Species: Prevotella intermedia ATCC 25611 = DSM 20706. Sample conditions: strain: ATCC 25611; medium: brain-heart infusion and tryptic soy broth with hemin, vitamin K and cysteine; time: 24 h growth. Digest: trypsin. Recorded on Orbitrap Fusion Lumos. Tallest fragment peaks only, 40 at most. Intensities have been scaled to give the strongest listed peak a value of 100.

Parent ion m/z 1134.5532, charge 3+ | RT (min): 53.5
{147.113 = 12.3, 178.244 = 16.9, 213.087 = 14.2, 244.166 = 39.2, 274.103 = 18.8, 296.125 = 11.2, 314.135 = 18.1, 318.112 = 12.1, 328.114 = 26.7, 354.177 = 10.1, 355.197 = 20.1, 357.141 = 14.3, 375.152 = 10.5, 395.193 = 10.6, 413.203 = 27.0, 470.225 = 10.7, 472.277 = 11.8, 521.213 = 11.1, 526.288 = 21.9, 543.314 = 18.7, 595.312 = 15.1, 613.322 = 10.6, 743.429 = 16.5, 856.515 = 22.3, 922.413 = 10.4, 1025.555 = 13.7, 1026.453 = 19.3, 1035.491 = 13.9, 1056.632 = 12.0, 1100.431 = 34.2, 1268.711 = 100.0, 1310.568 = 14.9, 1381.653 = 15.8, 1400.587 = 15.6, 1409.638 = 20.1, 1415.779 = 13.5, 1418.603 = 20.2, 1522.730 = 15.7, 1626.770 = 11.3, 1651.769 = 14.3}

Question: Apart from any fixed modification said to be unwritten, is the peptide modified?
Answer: Yes, carbamidomethylation on C6 and oxidation on M17.

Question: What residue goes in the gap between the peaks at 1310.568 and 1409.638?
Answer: Peak-to-peak difference 99.070; matches valine (V), residue mass 99.068.

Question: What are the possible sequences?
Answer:
* TGDTLC(cam)DEAHPIVLESM(ox)TFPDTVISIAVEPK (prob. 99%)

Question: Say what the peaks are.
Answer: 147.113 [y1], 213.087 [PD internal], 244.166 [y2], 274.103 [b3], 296.125 [PDT-H2O internal], 314.135 [PDT internal], 355.197 [y3-H2O], 357.141 [b4-H2O], 375.152 [b4], 413.203 [PDTV internal], 470.225 [b5-H2O], 472.277 [y4], 526.288 [y5-NH3], 543.314 [y5], 613.322 [PDTVIS internal], 743.429 [y7], 856.515 [y8], 1056.632 [y10], 1100.431 [b10], 1268.711 [y12], 1310.568 [b12], 1409.638 [b13], 1415.779 [y13], 1522.730 [b14], 1651.769 [b15]

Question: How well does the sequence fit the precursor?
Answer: Computed m/z 1134.5546, giving -1.2 ppm error.

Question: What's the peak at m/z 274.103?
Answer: m/z 274.103 = b3; the first 3 residues (TGD), charge 1+.